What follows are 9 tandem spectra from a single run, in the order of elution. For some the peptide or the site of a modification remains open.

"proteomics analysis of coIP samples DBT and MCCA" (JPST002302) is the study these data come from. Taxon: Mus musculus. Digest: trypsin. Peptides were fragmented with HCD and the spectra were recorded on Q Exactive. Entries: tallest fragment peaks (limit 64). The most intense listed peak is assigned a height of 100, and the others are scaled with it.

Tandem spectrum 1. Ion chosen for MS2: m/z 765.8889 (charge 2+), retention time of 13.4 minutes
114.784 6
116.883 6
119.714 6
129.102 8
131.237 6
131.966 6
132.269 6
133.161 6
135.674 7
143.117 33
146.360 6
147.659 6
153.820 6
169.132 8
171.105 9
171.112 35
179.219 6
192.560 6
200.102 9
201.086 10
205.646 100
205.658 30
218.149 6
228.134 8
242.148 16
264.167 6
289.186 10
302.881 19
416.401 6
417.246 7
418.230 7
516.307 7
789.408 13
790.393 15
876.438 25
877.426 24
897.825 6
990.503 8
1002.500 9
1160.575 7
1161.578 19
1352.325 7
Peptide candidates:
#1 AVAQGN[+0.9840]LSSADVQAAK: 0.30
#2 AVAQGNLSSADVQ[+0.9840]AAK: 0.25
#3 AVAQ[+0.9840]GNLSSADVQAAK: 0.05
Peak assignments for the leading candidate: 218.149 (y2) | 289.186 (y3) | 417.246 (y4) | 516.307 (y5) | 789.408 (y8) | 876.438 (y9) | 1161.578 (y12) | 171.112 (b2) | 242.148 (b3) | 129.102 (y1-H2O) | 143.117 (a2)

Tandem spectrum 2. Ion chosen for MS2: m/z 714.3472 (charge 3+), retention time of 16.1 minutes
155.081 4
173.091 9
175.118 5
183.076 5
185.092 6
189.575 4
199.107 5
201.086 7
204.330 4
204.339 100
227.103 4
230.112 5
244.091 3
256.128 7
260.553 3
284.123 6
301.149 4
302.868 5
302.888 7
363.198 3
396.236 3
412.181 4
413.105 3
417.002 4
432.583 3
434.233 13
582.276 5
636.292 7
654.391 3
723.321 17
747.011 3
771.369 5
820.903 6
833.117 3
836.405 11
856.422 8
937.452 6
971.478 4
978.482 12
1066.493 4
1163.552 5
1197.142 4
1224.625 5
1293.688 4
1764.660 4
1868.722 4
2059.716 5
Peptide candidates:
#1 EATQAVLDKPETLSSDASTR plus a sodium ion in place of a proton (+21.982 Da), site not determined: 0.90
Species: Mus musculus
Peak assignments: 175.118 (y1) | 363.198 (y3) | 434.233 (y4) | 636.292 (y6) | 723.321 (y7) | 836.405 (y8) | 937.452 (y9) | 1066.493 (y10) | 1163.552 (y11) | 582.276 (y11++) | 771.369 (y14++) | 820.903 (y15++) | 856.422 (y16++) | 201.086 (b2) | 978.482 (b9) | 183.076 (b2-H2O) | 284.123 (b3-H2O) | 412.181 (b4-H2O) | 173.091 (a2) | 301.149 (int. ATQ)

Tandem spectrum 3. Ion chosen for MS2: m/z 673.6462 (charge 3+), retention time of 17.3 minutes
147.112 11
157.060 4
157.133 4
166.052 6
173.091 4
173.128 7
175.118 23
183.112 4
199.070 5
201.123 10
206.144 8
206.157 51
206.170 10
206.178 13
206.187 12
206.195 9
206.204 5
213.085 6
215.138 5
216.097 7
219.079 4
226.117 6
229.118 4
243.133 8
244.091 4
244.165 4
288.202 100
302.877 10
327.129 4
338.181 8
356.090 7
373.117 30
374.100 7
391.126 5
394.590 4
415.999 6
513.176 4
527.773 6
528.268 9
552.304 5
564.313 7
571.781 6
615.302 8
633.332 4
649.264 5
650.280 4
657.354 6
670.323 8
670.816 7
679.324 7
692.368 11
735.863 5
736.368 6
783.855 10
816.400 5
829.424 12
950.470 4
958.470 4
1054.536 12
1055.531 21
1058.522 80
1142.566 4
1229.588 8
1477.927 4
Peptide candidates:
#1 ENM[+15.9949]ASLQSSPQ[+0.9840]HQELFR: 0.98
Modified residues: oxidation on M3 and deamidation on Q11; Precursor mass error: +0.2 ppm; Matched intensity: 30%; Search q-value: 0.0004; Species: Mus musculus
Peak assignments: 175.118 (y1) | 564.313 (y4) | 692.368 (y5) | 829.424 (y6) | 958.470 (y7) | 1055.531 (y8) | 528.268 (y8++) | 1142.566 (y9) | 571.781 (y9++) | 1229.588 (y10) | 615.302 (y10++) | 679.324 (y11++) | 735.863 (y12++) | 244.091 (b2) | 391.126 (b3) | 670.323 (y11-H2O++) | 670.816 (y11-NH3++) | 327.129 (b3-CH4SO) | 373.117 (b3-H2O) | 374.100 (b3-NH3) | 216.097 (a2) | 736.368 (y12++ iso1)

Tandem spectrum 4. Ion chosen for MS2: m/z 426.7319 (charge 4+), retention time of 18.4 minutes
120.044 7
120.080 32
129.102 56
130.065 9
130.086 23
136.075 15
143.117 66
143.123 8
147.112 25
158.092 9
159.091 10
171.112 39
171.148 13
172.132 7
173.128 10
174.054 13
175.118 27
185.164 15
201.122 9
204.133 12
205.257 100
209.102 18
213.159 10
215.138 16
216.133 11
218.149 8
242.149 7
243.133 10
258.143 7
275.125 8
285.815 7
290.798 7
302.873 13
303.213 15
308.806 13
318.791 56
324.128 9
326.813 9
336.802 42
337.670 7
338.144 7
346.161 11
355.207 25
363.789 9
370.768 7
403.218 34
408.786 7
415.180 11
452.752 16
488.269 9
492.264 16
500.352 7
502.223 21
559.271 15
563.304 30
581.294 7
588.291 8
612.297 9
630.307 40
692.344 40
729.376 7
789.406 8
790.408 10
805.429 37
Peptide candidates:
#1 SKVDEAVAVLQ[+0.9840]AHHAK: 0.99
Modified residues: deamidation on Q11; Precursor mass error: -1.0 ppm; Matched intensity: 38%; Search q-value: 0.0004; Species: Mus musculus
Peak assignments: 147.112 (y1) | 218.149 (y2) | 355.207 (y3) | 492.264 (y4) | 563.304 (y5) | 692.344 (y6) | 805.429 (y7) | 403.218 (y7++) | 452.752 (y8++) | 488.269 (y9++) | 216.133 (b2) | 559.271 (b5) | 630.307 (b6) | 729.376 (b7) | 129.102 (y1-H2O) | 130.086 (y1-NH3) | 201.122 (y2-NH3) | 612.297 (b6-H2O) | 242.149 (int. AVA) | 338.144 (int. Q[+0.9840]AH) | 346.161 (int. AHH) | 415.180 (int. VDEA)

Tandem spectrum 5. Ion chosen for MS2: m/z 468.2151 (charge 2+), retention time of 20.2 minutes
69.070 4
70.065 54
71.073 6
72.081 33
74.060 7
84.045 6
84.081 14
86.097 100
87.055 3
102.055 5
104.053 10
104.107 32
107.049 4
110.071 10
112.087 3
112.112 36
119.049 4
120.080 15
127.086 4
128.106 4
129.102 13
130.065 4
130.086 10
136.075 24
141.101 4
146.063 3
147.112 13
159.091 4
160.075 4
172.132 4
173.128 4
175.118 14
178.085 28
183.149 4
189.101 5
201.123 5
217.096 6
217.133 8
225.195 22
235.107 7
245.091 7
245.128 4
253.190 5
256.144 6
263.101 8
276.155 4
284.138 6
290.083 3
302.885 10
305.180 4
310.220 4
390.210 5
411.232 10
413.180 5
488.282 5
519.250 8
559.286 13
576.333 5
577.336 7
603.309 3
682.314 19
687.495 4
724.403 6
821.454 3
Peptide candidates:
#1 [+42.0106]-YGNPWEK: 0.55
Peak assignments: 147.112 (y1) | 276.155 (y2) | 559.286 (y4) | 263.101 (b2) | 129.102 (y1-H2O) | 130.086 (y1-NH3) | 245.091 (b2-H2O) | 178.085 (a1) | 235.107 (a2) | 413.180 (int. PWE) | 70.065 (imm(P)) | 84.045 (imm(E-H2O)) | 84.081 (imm(K-NH3)) | 87.055 (imm(N)) | 102.055 (imm(E)) | 136.075 (imm(Y)) | 159.091 (imm(W))

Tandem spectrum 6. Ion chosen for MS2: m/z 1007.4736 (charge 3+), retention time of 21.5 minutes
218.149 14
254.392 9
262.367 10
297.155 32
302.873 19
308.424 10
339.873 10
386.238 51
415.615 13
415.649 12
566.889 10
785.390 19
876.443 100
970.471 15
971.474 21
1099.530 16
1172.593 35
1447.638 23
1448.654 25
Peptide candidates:
#1 SFQALHTANQM[+15.9949]VNIC[+57.0215]DPAQPETYPAAK isolated at M+2: 0.85
Modified residues: oxidation on M11 and carbamidomethylation on C15; Matched intensity: 75%; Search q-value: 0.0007; Species: Mus musculus
Peak assignments: 218.149 (y2) | 386.238 (y4) | 876.443 (y8) | 1172.593 (y11) | 1447.638 (y13) | 785.390 (b7) | 970.471 (b9) | 297.155 (int. PAQ) | 971.474 (b9 iso1) | 1448.654 (y13 iso1)

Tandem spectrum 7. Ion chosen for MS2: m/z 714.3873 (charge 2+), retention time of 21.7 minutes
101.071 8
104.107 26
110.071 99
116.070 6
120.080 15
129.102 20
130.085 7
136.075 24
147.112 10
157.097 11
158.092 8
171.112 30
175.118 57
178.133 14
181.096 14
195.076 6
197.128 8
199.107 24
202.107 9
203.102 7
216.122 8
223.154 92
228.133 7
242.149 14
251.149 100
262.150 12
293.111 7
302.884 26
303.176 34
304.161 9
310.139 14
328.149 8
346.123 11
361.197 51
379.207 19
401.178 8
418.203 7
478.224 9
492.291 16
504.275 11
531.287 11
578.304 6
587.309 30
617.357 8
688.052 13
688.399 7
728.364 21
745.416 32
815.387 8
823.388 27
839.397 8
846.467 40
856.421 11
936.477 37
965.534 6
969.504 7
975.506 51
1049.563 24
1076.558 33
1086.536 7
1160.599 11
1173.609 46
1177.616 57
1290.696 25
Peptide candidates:
#1 HLQIIYEINQ[+0.9840]R: 0.95
#2 HLQIIYEIN[+0.9840]QR: 0.05
Modified residues: deamidation on Q10; Precursor mass error: +2.2 ppm; Matched intensity: 52%
Peak assignments for the leading candidate: 175.118 (y1) | 304.161 (y2) | 418.203 (y3) | 531.287 (y4) | 823.388 (y6) | 936.477 (y7) | 1049.563 (y8) | 1177.616 (y9) | 1290.696 (y10) | 251.149 (b2) | 379.207 (b3) | 492.291 (b4) | 158.092 (y1-NH3) | 401.178 (y3-NH3) | 1160.599 (y9-NH3) | 361.197 (b3-H2O) | 223.154 (a2) | 228.133 (int. IN) | 242.149 (int. LQ) | 293.111 (int. YE) | 101.071 (imm(Q)) | 110.071 (imm(H)) | 136.075 (imm(Y))

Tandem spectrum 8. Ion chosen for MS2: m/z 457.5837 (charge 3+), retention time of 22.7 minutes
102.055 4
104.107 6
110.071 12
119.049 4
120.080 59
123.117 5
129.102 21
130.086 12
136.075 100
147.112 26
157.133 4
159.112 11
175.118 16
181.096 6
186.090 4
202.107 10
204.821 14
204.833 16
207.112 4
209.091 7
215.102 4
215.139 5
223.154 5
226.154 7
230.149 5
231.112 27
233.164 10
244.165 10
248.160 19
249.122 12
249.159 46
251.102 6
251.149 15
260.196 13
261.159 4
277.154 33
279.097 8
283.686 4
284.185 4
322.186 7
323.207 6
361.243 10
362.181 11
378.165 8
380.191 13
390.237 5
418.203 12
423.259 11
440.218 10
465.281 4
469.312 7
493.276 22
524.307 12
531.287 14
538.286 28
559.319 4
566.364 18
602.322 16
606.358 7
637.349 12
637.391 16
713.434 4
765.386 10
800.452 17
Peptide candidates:
#1 HLEIIYAINQ[+0.9840]R: 0.85
#2 HLEIIYAIN[+0.9840]QR: 0.15
Modified residues: deamidation on Q10; Precursor mass error: -4.5 ppm; Matched intensity: 31%; Species: Mus musculus
Peak assignments for the leading candidate: 175.118 (y1) | 418.203 (y3) | 531.287 (y4) | 602.322 (y5) | 765.386 (y6) | 251.149 (b2) | 380.191 (b3) | 493.276 (b4) | 606.358 (b5) | 362.181 (b3-H2O) | 223.154 (a2) | 465.281 (a4) | 390.237 (int. IIY) | 102.055 (imm(E)) | 110.071 (imm(H)) | 136.075 (imm(Y))

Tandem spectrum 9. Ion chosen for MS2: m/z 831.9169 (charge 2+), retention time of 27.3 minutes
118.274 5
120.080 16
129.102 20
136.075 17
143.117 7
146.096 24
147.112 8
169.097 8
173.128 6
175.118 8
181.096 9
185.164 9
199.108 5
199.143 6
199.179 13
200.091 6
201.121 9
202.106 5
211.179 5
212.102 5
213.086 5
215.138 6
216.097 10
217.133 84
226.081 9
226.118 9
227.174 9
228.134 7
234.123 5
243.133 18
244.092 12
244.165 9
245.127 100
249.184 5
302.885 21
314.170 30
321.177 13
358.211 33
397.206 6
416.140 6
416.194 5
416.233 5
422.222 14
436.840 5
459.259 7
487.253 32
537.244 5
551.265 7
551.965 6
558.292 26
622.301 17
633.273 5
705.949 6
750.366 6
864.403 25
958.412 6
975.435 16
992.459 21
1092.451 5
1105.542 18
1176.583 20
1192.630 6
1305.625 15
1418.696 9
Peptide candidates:
#1 [+26.0157]-AFLEALQNQAETSSK: 0.85
Modified residues: an acetaldehyde adduct on the N-terminus; Precursor mass error: -4.1 ppm; Matched intensity: 64%; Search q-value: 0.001; Species: Mus musculus
Peak assignments: 147.112 (y1) | 321.177 (y3) | 422.222 (y4) | 551.265 (y5) | 622.301 (y6) | 750.366 (y7) | 864.403 (y8) | 992.459 (y9) | 1105.542 (y10) | 1176.583 (y11) | 1305.625 (y12) | 1418.696 (y13) | 245.127 (b2) | 358.211 (b3) | 487.253 (b4) | 558.292 (b5) | 129.102 (y1-H2O) | 975.435 (y9-NH3) | 217.133 (a2) | 459.259 (a4) | 215.138 (int. LE-CO) | 243.133 (int. LE) | 314.170 (int. LEA) | 120.080 (imm(F))